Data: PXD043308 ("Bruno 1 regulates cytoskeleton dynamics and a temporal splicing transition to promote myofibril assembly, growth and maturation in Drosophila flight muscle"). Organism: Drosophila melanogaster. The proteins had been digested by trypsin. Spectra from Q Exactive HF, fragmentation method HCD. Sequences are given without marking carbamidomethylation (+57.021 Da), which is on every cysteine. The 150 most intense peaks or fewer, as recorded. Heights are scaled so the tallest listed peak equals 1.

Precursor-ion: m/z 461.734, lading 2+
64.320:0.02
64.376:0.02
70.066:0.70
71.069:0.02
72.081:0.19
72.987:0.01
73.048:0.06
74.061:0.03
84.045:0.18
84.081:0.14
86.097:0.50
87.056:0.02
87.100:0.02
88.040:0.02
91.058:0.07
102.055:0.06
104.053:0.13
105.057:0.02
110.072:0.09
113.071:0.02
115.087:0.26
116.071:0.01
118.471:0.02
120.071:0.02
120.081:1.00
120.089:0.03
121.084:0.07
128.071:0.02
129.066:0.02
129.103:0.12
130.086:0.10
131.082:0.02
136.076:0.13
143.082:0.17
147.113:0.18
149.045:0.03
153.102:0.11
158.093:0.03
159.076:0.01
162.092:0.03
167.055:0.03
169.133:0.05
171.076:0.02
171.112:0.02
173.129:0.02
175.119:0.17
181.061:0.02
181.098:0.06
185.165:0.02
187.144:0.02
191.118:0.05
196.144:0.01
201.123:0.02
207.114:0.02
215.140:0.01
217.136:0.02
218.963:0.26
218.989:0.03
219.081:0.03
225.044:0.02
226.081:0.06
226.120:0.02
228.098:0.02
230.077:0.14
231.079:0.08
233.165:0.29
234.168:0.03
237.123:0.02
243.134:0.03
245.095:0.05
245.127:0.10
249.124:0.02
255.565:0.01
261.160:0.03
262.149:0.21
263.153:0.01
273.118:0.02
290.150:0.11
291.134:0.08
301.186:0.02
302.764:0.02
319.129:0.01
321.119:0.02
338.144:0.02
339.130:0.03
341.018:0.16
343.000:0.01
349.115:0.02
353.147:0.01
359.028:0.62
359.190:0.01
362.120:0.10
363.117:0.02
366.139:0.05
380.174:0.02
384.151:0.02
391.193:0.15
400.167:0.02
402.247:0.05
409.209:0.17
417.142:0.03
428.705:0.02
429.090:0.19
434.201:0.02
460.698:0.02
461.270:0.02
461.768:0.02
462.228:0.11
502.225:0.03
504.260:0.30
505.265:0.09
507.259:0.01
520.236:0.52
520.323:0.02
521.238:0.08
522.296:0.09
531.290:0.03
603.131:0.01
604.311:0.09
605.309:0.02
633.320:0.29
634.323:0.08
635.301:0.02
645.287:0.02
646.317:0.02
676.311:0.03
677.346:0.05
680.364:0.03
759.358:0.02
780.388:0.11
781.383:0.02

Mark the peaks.
m/z 175.119: y1
m/z 262.149: y2
m/z 391.193: y3
m/z 520.236: y4
m/z 633.320: y5
m/z 780.388: y6
m/z 143.082: b2
m/z 290.150: b3
m/z 158.093: y1-NH3
m/z 245.127: y2-NH3
m/z 502.225: y4-H2O
m/z 115.087: a2
m/z 84.045: imm E-H2O
m/z 86.097: imm L/I
m/z 102.055: imm E
m/z 120.081: imm F
m/z 87.100: imm L/I isotope
m/z 121.084: imm F isotope
m/z 263.153: y2 isotope
m/z 521.238: y4 isotope
m/z 634.323: y5 isotope

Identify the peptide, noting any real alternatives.
AAFIEESR
Estimated probability: 0.99

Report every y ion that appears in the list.
y1, y2, y3, y4, y5 and y6.

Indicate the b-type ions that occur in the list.
b2 and b3.